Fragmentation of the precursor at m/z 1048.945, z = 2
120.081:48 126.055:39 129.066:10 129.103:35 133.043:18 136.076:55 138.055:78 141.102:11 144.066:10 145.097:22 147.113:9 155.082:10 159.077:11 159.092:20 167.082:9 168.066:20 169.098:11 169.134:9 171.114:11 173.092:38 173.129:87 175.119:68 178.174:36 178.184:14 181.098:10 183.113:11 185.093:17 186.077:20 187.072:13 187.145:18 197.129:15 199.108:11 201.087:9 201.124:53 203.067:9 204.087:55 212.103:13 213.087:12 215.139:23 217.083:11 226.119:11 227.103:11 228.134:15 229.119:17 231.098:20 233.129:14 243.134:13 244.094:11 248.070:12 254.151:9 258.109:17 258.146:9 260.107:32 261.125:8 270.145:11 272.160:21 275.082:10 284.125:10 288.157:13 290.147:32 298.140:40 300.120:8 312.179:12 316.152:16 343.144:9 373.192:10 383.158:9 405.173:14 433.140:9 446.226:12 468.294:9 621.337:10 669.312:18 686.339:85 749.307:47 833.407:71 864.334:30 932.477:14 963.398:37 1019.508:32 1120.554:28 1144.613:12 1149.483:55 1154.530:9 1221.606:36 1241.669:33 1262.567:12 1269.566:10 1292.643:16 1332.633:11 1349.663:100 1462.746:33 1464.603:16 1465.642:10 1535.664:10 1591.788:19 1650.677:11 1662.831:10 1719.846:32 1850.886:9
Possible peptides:
1. DSIMDADSLWVDTQDDDR | 99%
PTMs: none | Chemical formula: C85H129N23O37S | Theoretical neutral mass: 2095.8640 Da | Cleavage: one end was not made by the enzyme
Interpreted peaks: 159.09 imm W, 175.12 y1, 203.07 b2, 288.16 a3, 290.15 y2, 298.14 b3-H2O, 316.15 b3, 405.17 y3, 749.31 y6, 864.33 y7, 963.40 y8, 1149.48 y9, 1262.57 y10, 1535.66 y13, 1650.68 y14

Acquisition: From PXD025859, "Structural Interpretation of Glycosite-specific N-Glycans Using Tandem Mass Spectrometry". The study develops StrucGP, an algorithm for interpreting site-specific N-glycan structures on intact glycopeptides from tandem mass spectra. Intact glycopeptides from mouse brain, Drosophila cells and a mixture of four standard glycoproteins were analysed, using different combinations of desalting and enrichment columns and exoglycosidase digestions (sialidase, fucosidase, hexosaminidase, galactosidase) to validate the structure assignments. Proteins reduced (DTT), alkylated (iodoacetamide), trypsin digested twice, desalted on C18/HLB; intact glycopeptides enriched by Oasis MAX and/or ZIC-HILIC in different orders; some treated with exoglycosidases; LC-MS/MS on Orbitrap Fusion Lumos with stepped collision energy. Sample details: organism: Mus musculus; material: brain; treatment: sialidase. The digesting enzyme was trypsin. Tandem mass spectra were obtained on Orbitrap Fusion Lumos by means of HCD fragmentation.